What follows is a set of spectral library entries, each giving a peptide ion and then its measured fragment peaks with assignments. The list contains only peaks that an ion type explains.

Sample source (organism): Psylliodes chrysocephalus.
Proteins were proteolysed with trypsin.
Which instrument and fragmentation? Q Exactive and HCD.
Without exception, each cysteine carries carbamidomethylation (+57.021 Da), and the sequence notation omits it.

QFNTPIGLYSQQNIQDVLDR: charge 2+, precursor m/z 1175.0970
175.119	32	y1
216.098	13	int. NT
248.139	17	a2
259.106	13	b2-17
268.165	13	int. PIG
276.134	29	b2
290.146	21	y2
372.165	13	b3-18
373.150	21	b3-17
381.252	12	int. PIGL
390.175	17	b3
403.230	31	y3
473.215	16	b4-18
474.198	40	b4-17
491.223	26	b4
502.299	36	y4
617.324	24	y5
683.352	8	b6-18
684.338	9	b6-17
741.356	20	b7-17
745.385	32	y6
843.477	14	a8
853.454	8	b8-18
854.436	13	b8-17
858.472	15	y7
871.461	8	b8
921.473	9	y16-17^2
929.987	58	y16^2
972.513	25	y8
980.517	12	y17^2
1100.574	24	y9
1166.094	60	prec-18^2
1228.625	17	y10
1315.661	71	y11
1478.723	84	y12
1591.802	23	y13
1648.828	85	y14
1858.969	100	y16
1959.994	9	y17
2074.040	8	y18
Confidence: firm, 99%

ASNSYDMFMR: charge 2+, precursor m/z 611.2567
87.056	66	imm(N)
88.040	11	imm(D)
104.053	11	imm(M)
120.081	36	imm(F)
131.081	33	a2
136.076	61	imm(Y)
159.076	41	b2
175.119	48	y1
255.109	8	b3-18
273.119	12	b3
306.161	20	y2
342.140	11	b4-18
360.150	12	b4
453.226	31	y3
523.216	11	b5
584.268	69	y4
699.295	100	y5
862.358	72	y6
949.391	72	y7
1046.407	12	y8-17
1063.434	28	y8
1133.435	5	y9-17
Confidence: firm, 99%

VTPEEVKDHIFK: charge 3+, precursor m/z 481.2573
110.072	75	imm(H)
120.081	37	imm(F)
129.102	62	y1-18
130.086	27	y1-17
147.113	65	y1
173.128	100	a2
201.123	73	b2
294.181	40	y2
356.144	15	int. PEE
414.555	54	y10^3
544.323	15	y4
572.803	23	y9^2
621.330	93	y10^2
671.848	19	y11^2
Confidence: good, 90%

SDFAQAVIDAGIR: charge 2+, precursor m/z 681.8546
101.071	8	imm(Q)
120.081	100	imm(F)
175.071	5	a2
175.119	20	y1
191.118	7	int. FA-28
200.103	12	int. AQ
203.066	17	b2
219.113	14	int. FA
235.108	9	int. DF-28
263.102	5	int. DF
271.139	5	int. AQA
334.138	5	int. DFA
345.224	9	y3
347.171	11	int. FAQ
350.134	64	b3
403.160	6	b4-18
416.261	48	y4
418.208	5	int. FAQA
421.172	23	b4
462.766	10	y9-18^2
531.290	28	y5
532.204	5	b5-17
549.233	6	b5
602.254	5	b6-18
603.243	5	b6-17
620.267	12	b6
644.373	56	y6
743.441	64	y7
814.478	88	y8
925.516	15	y9-17
942.536	47	y9
1013.575	27	y10
Confidence: firm, 99%

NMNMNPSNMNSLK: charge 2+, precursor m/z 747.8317
104.053	4	imm(M)
129.102	13	y1-18
130.086	3	y1-17
147.113	10	y1
218.095	30	a2
229.064	13	b2-17
246.090	73	b2
260.196	4	y2
343.106	15	b3-17
347.226	4	y3
360.134	39	b3
445.722	4	y8^2
461.271	10	y4
491.174	12	b4
544.217	3	int. PSNMN
588.193	4	b5-17
592.313	8	y5
706.354	4	y6
793.384	8	y7
872.431	4	y8-18
873.411	4	y8-17
890.438	100	y8
1004.483	30	y9
1135.528	15	y10
1232.533	3	y11-17
1249.565	17	y11
Confidence: firm, 99%

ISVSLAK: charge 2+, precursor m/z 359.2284
72.081	4	imm(V)
84.081	3	imm(K-17)
86.097	100	imm(L/I)
129.102	7	y1-18
130.086	6	y1-17
147.113	12	y1
173.128	51	a2
187.108	3	int. SV
201.124	9	b2
218.150	6	y2
282.181	3	b3-18
300.192	2	b3
331.235	1	y3
418.266	4	y4
517.334	14	y5
Confidence: good, 95%